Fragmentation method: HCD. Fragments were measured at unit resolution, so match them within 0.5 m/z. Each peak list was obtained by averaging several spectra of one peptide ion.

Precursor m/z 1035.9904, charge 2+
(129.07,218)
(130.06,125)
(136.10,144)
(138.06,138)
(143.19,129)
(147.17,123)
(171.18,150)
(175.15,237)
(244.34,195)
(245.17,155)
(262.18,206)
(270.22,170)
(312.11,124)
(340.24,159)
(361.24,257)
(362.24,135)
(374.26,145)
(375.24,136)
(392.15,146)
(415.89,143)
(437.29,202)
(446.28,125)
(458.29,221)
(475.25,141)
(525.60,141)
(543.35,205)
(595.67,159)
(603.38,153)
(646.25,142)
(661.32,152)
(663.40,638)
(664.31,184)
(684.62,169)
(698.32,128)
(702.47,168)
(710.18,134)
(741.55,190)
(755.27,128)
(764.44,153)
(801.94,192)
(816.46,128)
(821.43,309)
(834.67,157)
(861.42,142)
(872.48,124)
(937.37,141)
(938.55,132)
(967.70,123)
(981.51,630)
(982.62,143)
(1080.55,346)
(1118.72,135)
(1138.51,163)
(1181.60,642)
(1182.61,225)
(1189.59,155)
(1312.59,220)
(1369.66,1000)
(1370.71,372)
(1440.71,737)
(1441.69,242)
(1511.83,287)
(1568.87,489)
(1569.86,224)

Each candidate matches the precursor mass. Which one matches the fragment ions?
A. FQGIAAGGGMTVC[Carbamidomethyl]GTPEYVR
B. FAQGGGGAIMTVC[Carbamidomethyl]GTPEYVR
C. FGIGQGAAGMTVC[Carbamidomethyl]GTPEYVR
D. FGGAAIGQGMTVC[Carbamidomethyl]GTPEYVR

C = FGIGQGAAGMTVC[Carbamidomethyl]GTPEYVR.

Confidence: firm, 99%
Interpreted peaks: y12 = 1369.66 | y13 = 1440.71 | y10 = 1181.60 | y5 = 663.40 | y8 = 981.51 | y15 = 1568.87 | y12+i = 1370.71 | y9 = 1080.55 | y7 = 821.43 | y14 = 1511.83 | y13+i = 1441.69 | y1 = 175.15 | y10+i = 1182.61 | y15+i = 1569.86 | y11 = 1312.59 | b6-NH3 = 543.35 | y3 = 437.29 | b9-H2O = 741.55 | y5+i = 664.31 | b8 = 702.47 | a7 = 603.38 | y6 = 764.44 | imm. Y = 136.10 | y8+i = 982.62 | a5 = 475.25 | b4 = 375.24 | b10-H2O = 872.48